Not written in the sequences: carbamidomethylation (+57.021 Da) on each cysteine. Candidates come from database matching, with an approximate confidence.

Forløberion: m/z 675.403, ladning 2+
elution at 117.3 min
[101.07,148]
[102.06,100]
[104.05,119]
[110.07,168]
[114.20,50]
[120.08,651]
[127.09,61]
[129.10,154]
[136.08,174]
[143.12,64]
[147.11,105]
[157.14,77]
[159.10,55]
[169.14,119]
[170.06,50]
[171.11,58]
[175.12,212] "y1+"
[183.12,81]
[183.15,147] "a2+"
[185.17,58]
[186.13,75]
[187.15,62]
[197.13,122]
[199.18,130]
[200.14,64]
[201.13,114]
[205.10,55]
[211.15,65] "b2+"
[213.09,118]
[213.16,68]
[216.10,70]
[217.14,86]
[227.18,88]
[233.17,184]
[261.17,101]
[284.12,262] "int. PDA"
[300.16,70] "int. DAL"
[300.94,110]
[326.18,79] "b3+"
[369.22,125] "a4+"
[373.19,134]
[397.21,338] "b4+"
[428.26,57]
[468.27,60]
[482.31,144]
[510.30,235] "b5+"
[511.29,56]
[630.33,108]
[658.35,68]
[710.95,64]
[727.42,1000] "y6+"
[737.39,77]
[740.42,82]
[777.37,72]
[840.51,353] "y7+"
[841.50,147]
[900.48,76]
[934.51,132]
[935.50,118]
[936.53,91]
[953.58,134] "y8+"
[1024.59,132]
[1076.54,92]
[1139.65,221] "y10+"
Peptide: LPDALLPNLLDR - 85%; something unlisted - 15%
Elemental formula: C61H104N16O18
Calculated monoisotopic mass: 1348.7715 Da
Bonds covered: 6 of 11
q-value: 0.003
Protein: Dedicator of cytokinesis protein 7 (DOCK7, Q96N67)
Protein's organism: Homo sapiens
Peptide ends: one end was not made by the enzyme
Residues whose order the peaks leave open: L1-P2, P7-D11

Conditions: The sample comes from Homo sapiens. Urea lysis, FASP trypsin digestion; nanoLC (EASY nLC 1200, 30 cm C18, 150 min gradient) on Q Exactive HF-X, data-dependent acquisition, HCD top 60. Experimental condition: strain: HK-2; material: cells. Digestion was done with trypsin. Fragmented by HCD.